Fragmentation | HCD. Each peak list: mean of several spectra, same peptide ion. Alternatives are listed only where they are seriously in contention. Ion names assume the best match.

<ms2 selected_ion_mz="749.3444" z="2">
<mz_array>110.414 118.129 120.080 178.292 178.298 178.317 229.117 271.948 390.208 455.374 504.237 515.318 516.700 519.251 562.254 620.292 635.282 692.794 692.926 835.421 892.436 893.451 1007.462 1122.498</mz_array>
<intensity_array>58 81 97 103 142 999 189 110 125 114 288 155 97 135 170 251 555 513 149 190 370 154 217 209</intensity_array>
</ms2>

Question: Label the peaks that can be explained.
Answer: 635.282 -> y11++, 692.794 -> y12++, 892.436 -> y8, 504.237 -> y9++, 620.292 -> y5, 1007.462 -> y9, 1122.498 -> y10, 835.421 -> y7, 229.117 -> b2, 893.451 -> y8 isotope, 519.251 -> y4, 390.208 -> y3, 120.080 -> F immonium

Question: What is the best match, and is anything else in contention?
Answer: IDFDDGSKTENTR, 0.99

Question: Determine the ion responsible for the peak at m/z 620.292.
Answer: m/z 620.292 is assigned as y5, that is, the last 5 residues (TENTR), charge 1+.

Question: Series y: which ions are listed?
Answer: y3, y4, y5, y7, y8, y9, y10, y11 and y12.